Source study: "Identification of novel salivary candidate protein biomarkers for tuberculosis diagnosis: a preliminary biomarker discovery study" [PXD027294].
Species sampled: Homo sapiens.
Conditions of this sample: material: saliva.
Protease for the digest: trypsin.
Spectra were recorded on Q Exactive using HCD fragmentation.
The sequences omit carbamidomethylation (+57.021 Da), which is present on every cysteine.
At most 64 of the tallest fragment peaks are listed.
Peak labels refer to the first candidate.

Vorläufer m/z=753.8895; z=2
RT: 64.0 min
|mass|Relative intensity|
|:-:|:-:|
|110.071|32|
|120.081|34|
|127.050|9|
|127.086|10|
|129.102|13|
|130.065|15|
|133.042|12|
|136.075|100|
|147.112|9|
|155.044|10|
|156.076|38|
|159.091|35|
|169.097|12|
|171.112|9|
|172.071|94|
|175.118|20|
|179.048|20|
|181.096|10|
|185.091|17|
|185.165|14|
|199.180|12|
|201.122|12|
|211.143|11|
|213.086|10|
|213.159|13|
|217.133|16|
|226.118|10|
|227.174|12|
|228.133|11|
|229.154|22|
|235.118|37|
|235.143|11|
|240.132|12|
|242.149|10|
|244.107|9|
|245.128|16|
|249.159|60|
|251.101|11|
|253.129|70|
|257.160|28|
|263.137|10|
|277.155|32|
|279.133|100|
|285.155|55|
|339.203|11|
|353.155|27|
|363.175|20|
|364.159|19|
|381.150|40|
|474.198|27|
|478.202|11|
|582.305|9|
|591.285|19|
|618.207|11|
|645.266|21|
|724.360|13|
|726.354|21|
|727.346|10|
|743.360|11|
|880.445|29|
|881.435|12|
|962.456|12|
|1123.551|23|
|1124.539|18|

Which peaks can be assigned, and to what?
y1 at 156.076 | y2 at 253.129 | y6 at 724.360 | y8 at 880.445 | y10 at 1123.551 | b2 at 172.071 | b3 at 285.155 | y2-H2O at 235.118 | y3-H2O at 363.175 | y3-NH3 at 364.159 | b2-NH3 at 155.044 | a3 at 257.160 | internal IQP at 339.203 | H immonium at 110.071 | W immonium at 159.091

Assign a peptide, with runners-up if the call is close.
  GNIVGWGVTEIQPH | 99%

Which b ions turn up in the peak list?
b2 and b3.